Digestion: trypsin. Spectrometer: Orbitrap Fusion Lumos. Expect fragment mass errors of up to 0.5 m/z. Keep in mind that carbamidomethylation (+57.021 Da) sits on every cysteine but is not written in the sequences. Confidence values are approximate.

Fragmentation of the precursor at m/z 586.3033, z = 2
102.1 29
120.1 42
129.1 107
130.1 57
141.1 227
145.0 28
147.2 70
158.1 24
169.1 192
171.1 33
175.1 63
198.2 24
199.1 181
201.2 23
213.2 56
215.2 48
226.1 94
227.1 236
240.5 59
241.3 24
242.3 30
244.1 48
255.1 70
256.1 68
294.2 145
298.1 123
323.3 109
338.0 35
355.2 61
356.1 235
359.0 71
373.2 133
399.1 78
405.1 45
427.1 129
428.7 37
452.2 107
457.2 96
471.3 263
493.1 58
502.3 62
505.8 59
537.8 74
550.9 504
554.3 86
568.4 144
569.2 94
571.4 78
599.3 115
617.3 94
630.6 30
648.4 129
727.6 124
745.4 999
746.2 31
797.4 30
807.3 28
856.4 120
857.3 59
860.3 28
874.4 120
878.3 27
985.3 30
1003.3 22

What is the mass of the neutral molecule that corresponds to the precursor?
The value is 1170.592 Da, the product of (m/z − 1.00728) and 2.

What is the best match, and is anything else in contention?
APEEPPKEFK
Conf.: near certain, 99%
Competing matches: none

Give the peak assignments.
147.2 (y_1) | 294.2 (y_2) | 648.4 (y_5) | 745.4 (y_6) | 373.2 (y_6^2) | 874.4 (y_7) | 502.3 (y_8^2) | 550.9 (y_9^2) | 169.1 (b_2) | 298.1 (b_3) | 427.1 (b_4) | 878.3 (b_8) | 129.1 (y_1-18) | 405.1 (y_3-18) | 856.4 (y_7-18) | 141.1 (a_2) | 399.1 (a_4) | 120.1 (immonium F) | 746.2 (y_6+i)

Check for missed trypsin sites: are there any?
1, on the C-terminal side of K7.

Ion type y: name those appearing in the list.
y1, y2, y5, y6, y7, y8 and y9.